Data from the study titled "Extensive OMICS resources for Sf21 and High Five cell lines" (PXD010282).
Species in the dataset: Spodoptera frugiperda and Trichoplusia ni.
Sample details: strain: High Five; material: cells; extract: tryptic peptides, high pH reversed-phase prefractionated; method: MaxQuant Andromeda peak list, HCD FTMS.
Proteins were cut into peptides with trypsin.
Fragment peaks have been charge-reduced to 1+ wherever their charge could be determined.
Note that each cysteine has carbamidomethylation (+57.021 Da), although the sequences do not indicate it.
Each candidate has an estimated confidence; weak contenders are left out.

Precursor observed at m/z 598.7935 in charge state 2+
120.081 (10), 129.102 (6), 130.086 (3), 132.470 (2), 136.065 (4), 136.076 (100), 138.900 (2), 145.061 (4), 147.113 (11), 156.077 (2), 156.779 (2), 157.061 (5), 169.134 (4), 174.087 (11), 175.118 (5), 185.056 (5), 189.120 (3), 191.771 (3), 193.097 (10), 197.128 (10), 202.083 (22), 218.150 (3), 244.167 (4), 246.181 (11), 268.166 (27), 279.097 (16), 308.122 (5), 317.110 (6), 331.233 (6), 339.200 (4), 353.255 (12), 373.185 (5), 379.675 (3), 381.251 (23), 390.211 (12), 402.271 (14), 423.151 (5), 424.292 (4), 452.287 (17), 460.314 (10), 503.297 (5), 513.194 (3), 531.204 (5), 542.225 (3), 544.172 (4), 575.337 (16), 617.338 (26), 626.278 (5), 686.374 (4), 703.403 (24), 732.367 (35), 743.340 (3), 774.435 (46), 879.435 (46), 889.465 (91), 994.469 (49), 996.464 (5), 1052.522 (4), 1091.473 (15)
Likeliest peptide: SGYDAQDTIVK
Estimated confidence: 0.99
Monoisotopic mass: 1195.5721 Da
Precursor mass error: +0.3 ppm
Backbone bonds with an ion: 8 of 10
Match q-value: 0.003
Measured neutral mass: 1195.572 Da
Stretches of unproven order: S1-G2, T8-I9
What each peak is:
136.08	imm Y
889.47	y8
774.44	y7
703.40	y6
575.34	y5
279.10	internal YD
147.11	y1
246.18	y2
460.31	y4
129.10	y1-H2O
423.15	b4
308.12	b3
686.37	y6-NH3
1052.52	y9
145.06	b2
130.09	y1-NH3